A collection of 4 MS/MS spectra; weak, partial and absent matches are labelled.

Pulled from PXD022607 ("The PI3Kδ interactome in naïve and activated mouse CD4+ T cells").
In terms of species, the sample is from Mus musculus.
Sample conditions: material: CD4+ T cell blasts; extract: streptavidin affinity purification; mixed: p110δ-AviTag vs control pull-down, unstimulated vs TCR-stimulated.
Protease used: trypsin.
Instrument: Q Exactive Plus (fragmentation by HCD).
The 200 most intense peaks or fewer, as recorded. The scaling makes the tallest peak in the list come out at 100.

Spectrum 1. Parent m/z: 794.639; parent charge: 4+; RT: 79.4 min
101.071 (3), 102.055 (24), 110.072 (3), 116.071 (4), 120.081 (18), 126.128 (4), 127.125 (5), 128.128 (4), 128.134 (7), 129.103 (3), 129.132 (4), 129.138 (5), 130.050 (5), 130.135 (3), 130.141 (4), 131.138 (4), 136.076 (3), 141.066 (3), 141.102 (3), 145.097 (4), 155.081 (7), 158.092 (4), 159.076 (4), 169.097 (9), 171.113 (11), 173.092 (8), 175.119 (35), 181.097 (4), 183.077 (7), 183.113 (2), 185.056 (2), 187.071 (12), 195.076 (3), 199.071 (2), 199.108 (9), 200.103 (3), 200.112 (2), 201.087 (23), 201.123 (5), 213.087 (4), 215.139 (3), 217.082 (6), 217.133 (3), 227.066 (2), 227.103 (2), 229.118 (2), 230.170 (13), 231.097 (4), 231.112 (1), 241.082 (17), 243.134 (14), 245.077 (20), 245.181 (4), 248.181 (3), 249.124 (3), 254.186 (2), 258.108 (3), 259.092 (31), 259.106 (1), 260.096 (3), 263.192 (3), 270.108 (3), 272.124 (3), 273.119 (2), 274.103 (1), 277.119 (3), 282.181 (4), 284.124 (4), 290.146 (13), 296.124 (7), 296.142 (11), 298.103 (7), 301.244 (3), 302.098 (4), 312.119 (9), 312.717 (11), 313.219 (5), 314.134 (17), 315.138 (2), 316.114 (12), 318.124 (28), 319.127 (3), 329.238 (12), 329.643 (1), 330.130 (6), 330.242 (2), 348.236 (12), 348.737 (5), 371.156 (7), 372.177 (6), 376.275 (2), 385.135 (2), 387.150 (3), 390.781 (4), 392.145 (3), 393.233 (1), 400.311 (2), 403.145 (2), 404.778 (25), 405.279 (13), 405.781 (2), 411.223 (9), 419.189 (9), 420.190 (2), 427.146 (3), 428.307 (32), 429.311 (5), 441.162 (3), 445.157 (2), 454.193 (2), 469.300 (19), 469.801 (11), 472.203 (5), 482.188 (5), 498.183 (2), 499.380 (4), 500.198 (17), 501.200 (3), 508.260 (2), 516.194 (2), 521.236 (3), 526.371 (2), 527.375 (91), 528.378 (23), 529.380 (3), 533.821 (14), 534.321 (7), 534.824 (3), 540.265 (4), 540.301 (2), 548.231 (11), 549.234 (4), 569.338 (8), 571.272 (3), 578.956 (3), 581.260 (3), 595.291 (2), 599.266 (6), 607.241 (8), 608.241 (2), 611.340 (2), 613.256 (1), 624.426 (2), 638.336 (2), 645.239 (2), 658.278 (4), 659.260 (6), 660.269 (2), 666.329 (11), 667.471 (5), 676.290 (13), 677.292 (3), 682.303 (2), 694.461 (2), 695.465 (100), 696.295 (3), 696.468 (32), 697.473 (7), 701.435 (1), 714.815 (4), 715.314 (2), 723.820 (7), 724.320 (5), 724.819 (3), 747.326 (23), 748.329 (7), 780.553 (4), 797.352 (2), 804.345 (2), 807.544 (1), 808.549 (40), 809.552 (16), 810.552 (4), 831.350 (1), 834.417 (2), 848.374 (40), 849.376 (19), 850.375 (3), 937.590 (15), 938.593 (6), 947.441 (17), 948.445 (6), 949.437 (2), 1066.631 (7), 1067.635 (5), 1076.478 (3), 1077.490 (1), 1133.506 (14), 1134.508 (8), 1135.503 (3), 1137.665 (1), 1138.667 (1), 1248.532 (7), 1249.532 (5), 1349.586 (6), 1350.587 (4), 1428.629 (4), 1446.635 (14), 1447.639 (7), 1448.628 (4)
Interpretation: [+229.1629]-VVVPAIEEAEADEFPTDGEVTAQEEDR via the M+1 peak
Confidence in the match: strong
PTMs: a TMT 6/10/11-plex tag on the N-terminus; Molecular formula: C133[13C]4H213N32[15N]O53; Explained intensity: 78%; Bond coverage: 23 of 26; Order not fixed by the main ion series: E10-E13
Fragment ions:
m/z 101.071: imm. Q
m/z 102.055: imm. E
m/z 120.081: imm. F
m/z 126.128: reporter
m/z 127.125: reporter
m/z 128.128: reporter
m/z 128.134: reporter
m/z 129.132: reporter
m/z 129.138: reporter
m/z 130.135: reporter
m/z 130.141: reporter
m/z 131.138: reporter
m/z 141.102: internal PA-CO
m/z 145.097: internal TA-CO
m/z 155.081: internal TA-H2O
m/z 158.092: y(1)-NH3
m/z 159.076: internal AD-CO
m/z 169.097: internal PA
m/z 171.113: internal PT-CO
m/z 173.092: internal TA
m/z 175.119: y(1)
m/z 181.097: internal PT-H2O
m/z 183.077: internal EA-H2O
m/z 183.113: internal VT-H2O
m/z 187.071: internal AD
m/z 199.071: internal TD-H2O
m/z 199.108: internal PT
m/z 200.103: internal AQ
m/z 200.112: internal PT isotope
m/z 201.087: internal EA
m/z 201.123: internal VT
m/z 215.139: internal IE-CO
m/z 217.082: internal TD
m/z 227.066: internal DE-H2O
m/z 229.118: internal EV
m/z 230.170: intact tag
m/z 231.097: internal EE-CO
m/z 241.082: internal EE-H2O
m/z 243.134: internal IE
m/z 245.077: internal DE
m/z 249.124: internal EF-CO
m/z 258.108: internal QE
m/z 259.092: internal EE
m/z 259.106: internal EF-H2O
m/z 260.096: internal EE isotope
m/z 272.124: internal AEA
m/z 273.119: y(2)-NH3
m/z 274.103: internal TDG
m/z 277.119: internal EF
m/z 282.181: internal PAI
m/z 290.146: y(2)
m/z 296.124: internal PTD-H2O
m/z 298.103: internal EAD-H2O
m/z 301.244: a(1)
m/z 302.098: internal DGE
m/z 312.119: internal EEA-H2O
m/z 314.134: internal PTD
m/z 315.138: internal PTD isotope
m/z 316.114: internal EAD
m/z 329.238: b(1)
m/z 329.643: y(5)-H2O++
m/z 330.130: internal EEA
m/z 330.242: b(1) isotope
m/z 371.156: internal PTDG
m/z 372.177: internal IEE
m/z 387.150: internal QEE
m/z 392.145: internal DEF
m/z 400.311: a(2)
m/z 403.145: internal TDGE
m/z 411.223: internal PAIE
m/z 419.189: y(3)
m/z 420.190: y(3) isotope
m/z 428.307: b(2)
m/z 429.311: b(2) isotope
m/z 445.157: internal EADE
m/z 499.380: a(3)
m/z 500.198: internal PTDGE
m/z 501.200: internal PTDGE isotope
m/z 527.375: b(3)
m/z 528.378: b(3) isotope
m/z 529.380: b(3) 2nd isotope
m/z 540.265: internal PAIEE
m/z 548.231: y(4)
m/z 549.234: y(4) isotope
m/z 599.266: internal PTDGEV
m/z 624.426: b(4)
m/z 658.278: y(5)-H2O
m/z 659.260: y(5)-NH3
m/z 660.269: y(5)-NH3 isotope
m/z 667.471: a(5)
m/z 676.290: y(5)
m/z 677.292: y(5) isotope
m/z 695.465: b(5)
m/z 696.468: b(5) isotope
m/z 697.473: b(5) 2nd isotope
m/z 714.815: y(13)-H2O++
m/z 715.314: y(13)-H2O++ isotope
m/z 723.820: y(13)++
m/z 724.320: y(13)++ isotope
m/z 724.819: y(13)++ 2nd isotope
m/z 747.326: y(6)
m/z 748.329: y(6) isotope
m/z 780.553: a(6)
m/z 797.352: y(14)++
m/z 808.549: b(6)
m/z 809.552: b(6) isotope
m/z 810.552: b(6) 2nd isotope
m/z 831.350: y(7)-NH3
m/z 848.374: y(7)
m/z 849.376: y(7) isotope
m/z 850.375: y(7) 2nd isotope
m/z 937.590: b(7)
m/z 938.593: b(7) isotope
m/z 947.441: y(8)
m/z 948.445: y(8) isotope
m/z 1066.631: b(8)
m/z 1067.635: b(8) isotope
m/z 1076.478: y(9)
m/z 1077.490: y(9) isotope
m/z 1133.506: y(10)
m/z 1134.508: y(10) isotope
m/z 1135.503: y(10) 2nd isotope
m/z 1137.665: b(9)
m/z 1138.667: b(9) isotope
m/z 1248.532: y(11)
m/z 1249.532: y(11) isotope
m/z 1349.586: y(12)
m/z 1350.587: y(12) isotope
m/z 1428.629: y(13)-H2O
m/z 1446.635: y(13)
m/z 1447.639: y(13) isotope

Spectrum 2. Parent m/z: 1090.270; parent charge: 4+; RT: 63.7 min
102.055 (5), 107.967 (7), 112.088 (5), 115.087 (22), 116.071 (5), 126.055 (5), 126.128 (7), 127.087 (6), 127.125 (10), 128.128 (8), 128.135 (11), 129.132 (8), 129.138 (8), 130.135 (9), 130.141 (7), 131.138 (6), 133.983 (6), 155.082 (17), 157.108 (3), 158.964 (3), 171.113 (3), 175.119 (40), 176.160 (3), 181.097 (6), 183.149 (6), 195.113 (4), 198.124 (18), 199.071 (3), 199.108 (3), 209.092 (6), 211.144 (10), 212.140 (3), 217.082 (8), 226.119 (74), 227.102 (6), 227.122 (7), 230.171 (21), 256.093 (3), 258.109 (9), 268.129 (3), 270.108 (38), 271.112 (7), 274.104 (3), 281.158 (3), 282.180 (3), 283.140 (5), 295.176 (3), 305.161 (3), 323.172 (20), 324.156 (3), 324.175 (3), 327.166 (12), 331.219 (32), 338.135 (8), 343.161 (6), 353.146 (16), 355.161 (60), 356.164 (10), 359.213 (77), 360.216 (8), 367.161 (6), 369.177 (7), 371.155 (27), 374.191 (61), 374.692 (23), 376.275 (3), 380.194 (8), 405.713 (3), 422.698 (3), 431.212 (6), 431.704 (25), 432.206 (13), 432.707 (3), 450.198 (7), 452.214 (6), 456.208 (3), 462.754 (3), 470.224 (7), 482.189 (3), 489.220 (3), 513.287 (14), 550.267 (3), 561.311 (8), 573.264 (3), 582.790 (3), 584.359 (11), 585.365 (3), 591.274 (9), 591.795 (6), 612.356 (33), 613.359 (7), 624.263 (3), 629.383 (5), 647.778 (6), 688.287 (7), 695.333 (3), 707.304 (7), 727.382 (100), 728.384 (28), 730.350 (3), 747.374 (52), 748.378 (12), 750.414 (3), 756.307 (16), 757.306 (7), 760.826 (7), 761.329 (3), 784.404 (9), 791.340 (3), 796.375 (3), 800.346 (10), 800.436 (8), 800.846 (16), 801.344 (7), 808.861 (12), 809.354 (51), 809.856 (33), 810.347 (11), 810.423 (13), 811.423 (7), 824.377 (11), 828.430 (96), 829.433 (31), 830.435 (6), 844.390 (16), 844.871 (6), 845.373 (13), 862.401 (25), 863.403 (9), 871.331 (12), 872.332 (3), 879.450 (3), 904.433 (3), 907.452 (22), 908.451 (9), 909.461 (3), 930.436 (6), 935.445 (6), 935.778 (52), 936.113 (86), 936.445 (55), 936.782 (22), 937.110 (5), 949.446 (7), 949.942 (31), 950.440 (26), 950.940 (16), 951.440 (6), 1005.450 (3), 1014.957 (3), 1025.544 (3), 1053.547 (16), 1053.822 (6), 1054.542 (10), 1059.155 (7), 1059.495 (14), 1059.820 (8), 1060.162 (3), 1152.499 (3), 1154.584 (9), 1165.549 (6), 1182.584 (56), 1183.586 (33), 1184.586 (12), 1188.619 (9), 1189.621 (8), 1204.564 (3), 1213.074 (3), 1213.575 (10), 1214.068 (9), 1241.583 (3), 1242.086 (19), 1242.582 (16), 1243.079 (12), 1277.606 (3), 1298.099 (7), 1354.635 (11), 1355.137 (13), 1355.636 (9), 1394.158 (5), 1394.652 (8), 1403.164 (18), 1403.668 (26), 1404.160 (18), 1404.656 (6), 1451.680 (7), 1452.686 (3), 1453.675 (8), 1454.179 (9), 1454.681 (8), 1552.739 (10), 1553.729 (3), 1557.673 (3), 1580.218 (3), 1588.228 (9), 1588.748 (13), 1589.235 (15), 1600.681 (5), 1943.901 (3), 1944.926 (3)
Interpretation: [+229.1629]-EPGVDTPQEPGDTPPQGPTSLEPLAPPESTEDN[+0.9840]GETERR via the M+1 peak
Confidence in the match: strong
PTMs: a TMT 6/10/11-plex tag on the N-terminus and deamidation on N33; Molecular formula: C180[13C]4H287N48[15N]O73; Explained intensity: 85%; Bond coverage: 23 of 38; Order not fixed by the main ion series: P2-G3, P7-Q8, P10-D12, P15-Q16, P18-E22, P23-L24, P27-E28, S29-E31, G34-E35, T36-E37
Fragment ions:
m/z 102.055: imm. E
m/z 112.088: imm. R-NH3
m/z 126.128: reporter
m/z 127.087: internal PG-CO
m/z 127.125: reporter
m/z 128.128: reporter
m/z 128.135: reporter
m/z 129.132: reporter
m/z 129.138: reporter
m/z 130.135: reporter
m/z 130.141: reporter
m/z 131.138: reporter
m/z 155.082: internal PG
m/z 157.108: y(1)-H2O
m/z 171.113: internal TP-CO
m/z 175.119: y(1)
m/z 181.097: internal TP-H2O
m/z 183.149: internal PL-CO
m/z 195.113: internal PP
m/z 198.124: internal PQ-CO
m/z 199.071: internal DT-H2O
m/z 199.108: internal TP
m/z 209.092: internal EP-H2O
m/z 211.144: internal PL
m/z 217.082: internal DT
m/z 226.119: internal PQ
m/z 227.102: internal EP
m/z 227.122: internal PQ isotope
m/z 230.171: intact tag
m/z 256.093: internal GDT-H2O
m/z 258.109: internal QE
m/z 270.108: internal PGD
m/z 271.112: internal PGD isotope
m/z 274.104: internal GDT
m/z 281.158: y(4)++
m/z 282.180: internal PLA
m/z 283.140: internal PQG
m/z 323.172: internal PPQ
m/z 324.156: internal PPE
m/z 324.175: internal PPQ isotope
m/z 327.166: internal TPQ
m/z 331.219: y(2)
m/z 343.161: internal GPTS
m/z 355.161: internal PQE
m/z 356.164: internal PQE isotope
m/z 359.213: b(1)
m/z 360.216: b(1) isotope
m/z 369.177: internal PGVD
m/z 371.155: internal PGDT
m/z 374.191: y(6)++
m/z 374.692: y(6)++ isotope
m/z 380.194: internal PPQG
m/z 422.698: y(7)-H2O++
m/z 431.212: internal TSLE
m/z 431.704: y(7)++
m/z 432.206: y(7)++ isotope
m/z 432.707: y(7)++ 2nd isotope
m/z 452.214: internal PQEP
m/z 456.208: internal TPQE
m/z 470.224: internal PGVDT
m/z 489.220: y(8)++
m/z 513.287: b(3)
m/z 561.311: y(4)
m/z 584.359: a(4)
m/z 585.365: a(4) isotope
m/z 612.356: b(4)
m/z 613.359: b(4) isotope
m/z 624.263: internal PQEPGD
m/z 647.778: y(11)++
m/z 727.382: b(5)
m/z 728.384: b(5) isotope
m/z 730.350: y(6)-NH3
m/z 747.374: y(6)
m/z 748.378: y(6) isotope
m/z 760.826: y(13)++
m/z 761.329: y(13)++ isotope
m/z 800.346: y(14)-H2O++
m/z 800.436: a(6)
m/z 800.846: y(14)-NH3++
m/z 801.344: y(14)-NH3++ isotope
m/z 809.354: y(14)++
m/z 809.856: y(14)++ isotope
m/z 810.423: b(6)-H2O
m/z 811.423: b(6)-H2O isotope
m/z 828.430: b(6)
m/z 829.433: b(6) isotope
m/z 830.435: b(6) 2nd isotope
m/z 844.390: y(7)-H2O
m/z 844.871: y(15)++
m/z 845.373: y(7)-NH3
m/z 862.401: y(7)
m/z 863.403: y(7) isotope
m/z 935.778: y(26)+++
m/z 936.113: y(26)+++ isotope
m/z 936.445: y(26)+++ 2nd isotope
m/z 936.782: y(26)+++ 3rd isotope
m/z 949.942: y(17)++
m/z 950.440: y(17)++ isotope
m/z 950.940: y(17)++ 2nd isotope
m/z 951.440: y(17)++ 3rd isotope
m/z 1005.450: y(18)-H2O++
m/z 1025.544: a(8)
m/z 1053.547: b(8)
m/z 1054.542: b(8) isotope
m/z 1059.155: y(30)+++
m/z 1059.495: y(30)+++ isotope
m/z 1059.820: y(30)+++ 2nd isotope
m/z 1060.162: y(30)+++ 3rd isotope
m/z 1154.584: a(9)
m/z 1165.549: b(9)-NH3
m/z 1182.584: b(9)
m/z 1183.586: b(9) isotope
m/z 1184.586: b(9) 2nd isotope
m/z 1204.564: y(22)-H2O++
m/z 1213.575: y(22)++
m/z 1214.068: y(22)++ isotope
m/z 1242.086: y(23)++
m/z 1242.582: y(23)++ isotope
m/z 1243.079: y(23)++ 2nd isotope
m/z 1354.635: y(25)++
m/z 1355.137: y(25)++ isotope
m/z 1355.636: y(25)++ 2nd isotope
m/z 1394.158: y(26)-H2O++
m/z 1394.652: y(26)-H2O++ isotope
m/z 1403.164: y(26)++
m/z 1403.668: y(26)++ isotope
m/z 1404.160: y(26)++ 2nd isotope
m/z 1404.656: y(26)++ 3rd isotope
m/z 1451.680: b(12)
m/z 1452.686: b(12) isotope
m/z 1453.675: y(27)++
m/z 1454.179: y(27)++ isotope
m/z 1454.681: y(27)++ 2nd isotope
m/z 1552.739: b(13)
m/z 1588.228: y(30)++
m/z 1600.681: y(14)-NH3

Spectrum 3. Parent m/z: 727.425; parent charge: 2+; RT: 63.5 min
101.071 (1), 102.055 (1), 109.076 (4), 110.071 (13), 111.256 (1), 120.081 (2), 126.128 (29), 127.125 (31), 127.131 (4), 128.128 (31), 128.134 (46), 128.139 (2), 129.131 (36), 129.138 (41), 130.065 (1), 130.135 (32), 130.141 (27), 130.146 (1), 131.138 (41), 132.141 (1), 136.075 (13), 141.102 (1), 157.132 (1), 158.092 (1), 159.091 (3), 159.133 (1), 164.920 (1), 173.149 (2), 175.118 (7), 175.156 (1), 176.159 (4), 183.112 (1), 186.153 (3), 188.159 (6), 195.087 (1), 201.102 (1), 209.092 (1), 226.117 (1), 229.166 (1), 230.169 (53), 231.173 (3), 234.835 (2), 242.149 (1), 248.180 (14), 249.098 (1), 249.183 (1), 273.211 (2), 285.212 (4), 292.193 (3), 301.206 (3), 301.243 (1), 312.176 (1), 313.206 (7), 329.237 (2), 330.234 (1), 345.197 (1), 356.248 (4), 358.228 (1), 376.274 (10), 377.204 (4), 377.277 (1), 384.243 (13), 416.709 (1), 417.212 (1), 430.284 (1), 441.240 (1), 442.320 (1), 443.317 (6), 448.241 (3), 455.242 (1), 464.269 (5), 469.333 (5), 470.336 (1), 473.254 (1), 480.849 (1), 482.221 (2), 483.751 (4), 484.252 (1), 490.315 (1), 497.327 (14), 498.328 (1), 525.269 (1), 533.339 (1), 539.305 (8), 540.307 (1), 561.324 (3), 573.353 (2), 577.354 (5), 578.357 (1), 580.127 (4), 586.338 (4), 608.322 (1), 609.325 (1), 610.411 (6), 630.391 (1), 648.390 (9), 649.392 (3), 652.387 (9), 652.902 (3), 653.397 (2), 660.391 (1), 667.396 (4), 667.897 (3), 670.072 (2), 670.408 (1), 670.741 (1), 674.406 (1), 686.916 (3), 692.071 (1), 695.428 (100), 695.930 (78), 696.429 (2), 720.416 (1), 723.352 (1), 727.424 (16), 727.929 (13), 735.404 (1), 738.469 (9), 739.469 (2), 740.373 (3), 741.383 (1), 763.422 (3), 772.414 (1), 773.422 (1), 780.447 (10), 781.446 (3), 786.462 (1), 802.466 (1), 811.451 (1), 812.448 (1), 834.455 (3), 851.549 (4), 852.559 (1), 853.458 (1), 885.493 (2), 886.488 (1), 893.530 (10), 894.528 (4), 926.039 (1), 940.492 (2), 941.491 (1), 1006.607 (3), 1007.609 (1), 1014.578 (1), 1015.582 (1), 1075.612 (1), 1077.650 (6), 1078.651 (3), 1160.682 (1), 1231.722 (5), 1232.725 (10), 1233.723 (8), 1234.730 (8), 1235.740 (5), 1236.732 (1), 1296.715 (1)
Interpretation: [+229.1629]-M[+15.9949]AILQIM[+31.9898]K[+229.1629]
Confidence in the match: weak
Fragment ions:
m/z 101.071: imm. Q
m/z 126.128: reporter
m/z 127.125: reporter
m/z 127.131: reporter
m/z 128.128: reporter
m/z 128.134: reporter
m/z 128.139: reporter
m/z 129.131: reporter
m/z 129.138: reporter
m/z 130.135: reporter
m/z 130.141: reporter
m/z 130.146: reporter
m/z 131.138: reporter
m/z 132.141: reporter isotope
m/z 230.169: intact tag
m/z 231.173: intact tag isotope
m/z 376.274: y(1)
m/z 377.204: b(1)
m/z 377.277: y(1) isotope
m/z 384.243: b(2)-CH4SO
m/z 448.241: b(2)
m/z 497.327: b(3)-CH4SO
m/z 498.328: b(3)-CH4SO isotope
m/z 539.305: y(2)
m/z 540.307: y(2) isotope
m/z 561.324: b(3)
m/z 610.411: b(4)-CH4SO
m/z 652.387: y(3)
m/z 674.406: b(4)
m/z 695.428: p-CH4SO++
m/z 695.930: p-CH4SO++ isotope
m/z 696.429: p-CH4SO++ 2nd isotope
m/z 727.424: p++
m/z 727.929: p++ isotope
m/z 738.469: b(5)-CH4SO
m/z 739.469: b(5)-CH4SO isotope
m/z 763.422: y(4)-NH3
m/z 780.447: y(4)
m/z 781.446: y(4) isotope
m/z 802.466: b(5)
m/z 851.549: b(6)-CH4SO
m/z 852.559: b(6)-CH4SO isotope
m/z 893.530: y(5)
m/z 894.528: y(5) isotope
m/z 1006.607: y(6)
m/z 1007.609: y(6) isotope
m/z 1014.578: b(7)-CH4SO
m/z 1015.582: b(7)-CH4SO isotope
m/z 1077.650: y(7)
m/z 1078.651: y(7) isotope

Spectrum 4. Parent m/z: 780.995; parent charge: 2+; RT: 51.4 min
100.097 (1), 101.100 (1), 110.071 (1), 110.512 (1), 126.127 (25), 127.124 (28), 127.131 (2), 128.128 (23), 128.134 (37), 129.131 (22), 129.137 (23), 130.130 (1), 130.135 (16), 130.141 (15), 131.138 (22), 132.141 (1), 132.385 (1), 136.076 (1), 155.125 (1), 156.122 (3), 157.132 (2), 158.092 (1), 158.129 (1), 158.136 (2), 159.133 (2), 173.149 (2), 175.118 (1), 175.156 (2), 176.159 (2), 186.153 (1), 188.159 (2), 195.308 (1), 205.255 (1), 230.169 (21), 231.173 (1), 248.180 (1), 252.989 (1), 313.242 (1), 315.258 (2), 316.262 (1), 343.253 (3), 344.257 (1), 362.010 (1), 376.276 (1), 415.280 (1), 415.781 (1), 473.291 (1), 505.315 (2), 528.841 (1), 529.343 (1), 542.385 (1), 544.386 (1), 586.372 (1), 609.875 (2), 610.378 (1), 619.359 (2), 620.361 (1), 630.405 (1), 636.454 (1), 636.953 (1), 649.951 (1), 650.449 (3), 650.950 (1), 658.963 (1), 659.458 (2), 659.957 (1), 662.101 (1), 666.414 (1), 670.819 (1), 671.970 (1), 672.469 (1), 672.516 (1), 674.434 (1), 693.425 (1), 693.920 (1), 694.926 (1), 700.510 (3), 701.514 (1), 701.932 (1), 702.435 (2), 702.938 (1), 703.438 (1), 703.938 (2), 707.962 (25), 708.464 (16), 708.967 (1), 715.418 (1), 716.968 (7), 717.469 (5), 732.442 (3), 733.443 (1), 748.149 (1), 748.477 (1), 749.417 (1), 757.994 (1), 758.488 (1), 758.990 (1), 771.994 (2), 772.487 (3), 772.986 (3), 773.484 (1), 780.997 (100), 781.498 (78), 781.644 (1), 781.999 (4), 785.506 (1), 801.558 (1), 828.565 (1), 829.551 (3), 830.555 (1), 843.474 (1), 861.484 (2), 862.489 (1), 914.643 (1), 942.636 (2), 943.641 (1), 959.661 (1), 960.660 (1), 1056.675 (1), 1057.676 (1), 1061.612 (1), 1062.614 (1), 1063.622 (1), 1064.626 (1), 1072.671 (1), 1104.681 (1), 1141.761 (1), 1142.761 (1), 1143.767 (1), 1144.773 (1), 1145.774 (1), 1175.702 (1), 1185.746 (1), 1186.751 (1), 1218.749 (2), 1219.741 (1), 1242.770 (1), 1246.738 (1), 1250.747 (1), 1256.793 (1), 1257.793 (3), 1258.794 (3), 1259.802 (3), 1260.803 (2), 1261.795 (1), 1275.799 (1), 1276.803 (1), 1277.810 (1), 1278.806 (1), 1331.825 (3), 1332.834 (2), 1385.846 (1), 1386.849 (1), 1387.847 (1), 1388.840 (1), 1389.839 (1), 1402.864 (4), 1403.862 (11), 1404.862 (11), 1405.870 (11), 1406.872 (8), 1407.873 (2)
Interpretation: not identified